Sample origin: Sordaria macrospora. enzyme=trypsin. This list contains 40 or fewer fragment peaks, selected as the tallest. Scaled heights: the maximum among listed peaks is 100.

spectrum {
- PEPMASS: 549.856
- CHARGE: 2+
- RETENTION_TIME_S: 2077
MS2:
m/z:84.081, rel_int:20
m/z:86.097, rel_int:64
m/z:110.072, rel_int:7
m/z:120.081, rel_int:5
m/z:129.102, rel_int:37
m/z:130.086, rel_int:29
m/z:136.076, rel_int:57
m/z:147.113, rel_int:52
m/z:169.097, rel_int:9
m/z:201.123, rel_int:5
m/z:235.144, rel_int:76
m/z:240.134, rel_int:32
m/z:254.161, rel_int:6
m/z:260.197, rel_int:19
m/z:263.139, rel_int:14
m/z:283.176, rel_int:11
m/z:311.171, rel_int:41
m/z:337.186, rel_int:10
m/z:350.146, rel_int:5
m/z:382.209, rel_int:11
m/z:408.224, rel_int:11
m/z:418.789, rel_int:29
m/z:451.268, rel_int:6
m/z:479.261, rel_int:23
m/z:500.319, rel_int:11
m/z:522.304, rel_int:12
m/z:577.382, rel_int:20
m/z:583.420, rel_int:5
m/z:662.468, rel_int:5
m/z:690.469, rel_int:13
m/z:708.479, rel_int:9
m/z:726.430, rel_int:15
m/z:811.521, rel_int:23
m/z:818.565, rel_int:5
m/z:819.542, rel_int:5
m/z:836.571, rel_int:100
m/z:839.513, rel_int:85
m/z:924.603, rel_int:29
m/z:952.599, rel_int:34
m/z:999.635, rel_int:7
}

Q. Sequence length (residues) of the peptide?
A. Its length is 9 residues.

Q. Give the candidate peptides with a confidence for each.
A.
- VYPRPLLIK - almost certain

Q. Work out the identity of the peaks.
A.
147.113: y1+
260.197: y2+
583.420: y5+
836.571: y7+
418.789: y7++
999.635: y8+
500.319: y8++
263.139: b2+
726.430: b6+
839.513: b7+
952.599: b8+
129.102: y1-H2O+
130.086: y1-NH3+
819.542: y7-NH3+
235.144: a2+
811.521: a7+
924.603: a8+
254.161: PR internal
577.382: PRPLL internal
690.469: PRPLLI internal
84.081: immonium K-NH3
86.097: immonium L/I
136.076: immonium Y

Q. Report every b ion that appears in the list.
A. b2, b6, b7 and b8.

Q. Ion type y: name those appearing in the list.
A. y1, y2, y5, y7 and y8.

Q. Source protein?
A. Uncharacterized protein (SMACR_03336, A0A8S8ZG01), residues 1051 to 1059.

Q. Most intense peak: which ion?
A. m/z 836.571: y7+, the last 7 residues (PRPLLIK), charge 1+.